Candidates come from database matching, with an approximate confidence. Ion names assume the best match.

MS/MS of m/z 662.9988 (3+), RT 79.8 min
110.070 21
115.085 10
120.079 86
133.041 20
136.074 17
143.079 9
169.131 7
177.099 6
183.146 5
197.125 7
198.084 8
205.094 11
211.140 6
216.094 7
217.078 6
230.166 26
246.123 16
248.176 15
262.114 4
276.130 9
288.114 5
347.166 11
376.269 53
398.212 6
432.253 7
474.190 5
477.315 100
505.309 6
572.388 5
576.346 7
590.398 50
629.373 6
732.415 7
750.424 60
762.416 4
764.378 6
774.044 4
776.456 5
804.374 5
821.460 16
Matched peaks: 376.269 [y1] | 477.315 [y2] | 590.398 [y3] | 750.424 [y4] | 821.460 [y5] | 764.378 [y12 2+] | 143.079 [b2] | 347.166 [b4] | 804.374 [b9] | 572.388 [y3-H2O] | 732.415 [y4-H2O] | 115.085 [a2] | 177.099 [int(FG-CO)] | 198.084 [int(NT-H2O)] | 205.094 [int(FG)] | 216.094 [int(NT)] | 217.078 [int(SE)] | 262.114 [int(FN)] | 276.130 [int(AFG)] | 288.114 [int(SEA)] | 120.079 [Imm-F] | 133.041 [Imm-C(cam)] | 230.166 [whole tag]
Leading candidate: AAFGLSEAGFNTAC(cam)LTK(tmt) [high]
Molecular formula: C85[13C]4H140N21[15N]O27S | Monoisotopic mass: 1986.0084 Da | Precursor error: -17.0 ppm | Backbone bonds with an ion: 9 of 16 | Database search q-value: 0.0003 | Species: Mus musculus | Observed mass: 1985.975 Da | Residues the ladder does not order: F3-G4, S6-G9, F10-T12

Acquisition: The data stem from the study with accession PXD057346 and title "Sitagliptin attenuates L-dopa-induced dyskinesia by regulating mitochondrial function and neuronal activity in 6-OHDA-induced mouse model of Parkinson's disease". The biological material was derived from Mus musculus. Sample conditions: run type: fraction series; material: striatum; mixed conditions: vehicle + L-dopa and sitagliptin + L-dopa; fraction: fraction 03. Protein cleavage by trypsin. These are HCD spectra acquired on Orbitrap Exploris 240.